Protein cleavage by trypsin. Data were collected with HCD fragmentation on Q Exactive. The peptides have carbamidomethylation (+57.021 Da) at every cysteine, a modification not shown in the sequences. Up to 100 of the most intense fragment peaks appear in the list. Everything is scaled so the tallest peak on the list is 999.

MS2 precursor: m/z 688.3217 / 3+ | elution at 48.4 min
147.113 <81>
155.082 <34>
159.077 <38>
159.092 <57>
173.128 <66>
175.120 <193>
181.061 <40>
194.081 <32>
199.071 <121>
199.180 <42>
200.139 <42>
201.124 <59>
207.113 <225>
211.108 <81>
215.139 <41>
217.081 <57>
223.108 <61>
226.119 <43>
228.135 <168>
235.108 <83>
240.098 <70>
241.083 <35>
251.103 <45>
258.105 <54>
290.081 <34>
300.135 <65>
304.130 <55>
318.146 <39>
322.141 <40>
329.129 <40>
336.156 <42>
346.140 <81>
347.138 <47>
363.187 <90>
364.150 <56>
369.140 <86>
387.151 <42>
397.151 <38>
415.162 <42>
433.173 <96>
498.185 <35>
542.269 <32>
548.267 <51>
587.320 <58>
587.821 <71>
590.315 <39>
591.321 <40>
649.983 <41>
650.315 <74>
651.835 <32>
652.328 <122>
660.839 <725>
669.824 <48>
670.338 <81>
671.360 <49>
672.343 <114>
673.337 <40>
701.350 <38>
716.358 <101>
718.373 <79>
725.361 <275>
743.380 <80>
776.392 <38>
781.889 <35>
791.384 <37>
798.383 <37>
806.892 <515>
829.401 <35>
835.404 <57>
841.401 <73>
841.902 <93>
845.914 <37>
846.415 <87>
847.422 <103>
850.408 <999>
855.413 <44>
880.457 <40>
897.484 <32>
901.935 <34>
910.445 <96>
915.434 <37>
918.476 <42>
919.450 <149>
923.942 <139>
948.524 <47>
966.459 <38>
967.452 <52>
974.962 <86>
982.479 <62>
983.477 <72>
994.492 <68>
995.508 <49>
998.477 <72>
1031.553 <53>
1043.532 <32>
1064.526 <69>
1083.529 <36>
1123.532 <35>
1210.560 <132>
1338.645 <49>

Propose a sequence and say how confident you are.
#1 (ac)-SSFSYEPYYSTSYKRR - 99%

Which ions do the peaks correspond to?
* 175.120 = y1+
* 199.071 = b2-H2O+
* 207.113 = int SF-CO
* 217.081 = b2+
* 223.108 = int SY-CO
* 235.108 = int SF
* 251.103 = int SY
* 304.130 = int SFS-H2O
* 322.141 = int SFS
* 336.156 = a3+
* 346.140 = b3-H2O+
* 364.150 = b3+
* 433.173 = b4-H2O+
* 651.835 = y10-H2O++
* 652.328 = y10-NH3++
* 660.839 = y10++
* 716.358 = y11-H2O++
* 725.361 = y11++
* 798.383 = y12-NH3++
* 806.892 = y12++
* 841.401 = y13-H2O++
* 841.902 = y13-NH3++
* 850.408 = y13++
* 880.457 = y7-NH3+
* 897.484 = y7+
* 915.434 = y14-NH3++
* 923.942 = y14++
* 967.452 = y15++
* 1043.532 = y8-NH3+

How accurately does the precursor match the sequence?
Since the calculated m/z is 688.3217, the error works out to 0.0 ppm.

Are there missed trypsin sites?
Total missed: 2 (after K14 and R15).

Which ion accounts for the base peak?
That peak, m/z 850.408, is y13++: the last 13 residues (SYEPYYSTSYKRR), charge 2+.

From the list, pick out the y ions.
y1, y7, y10, y11, y12, y13, y14 and y15.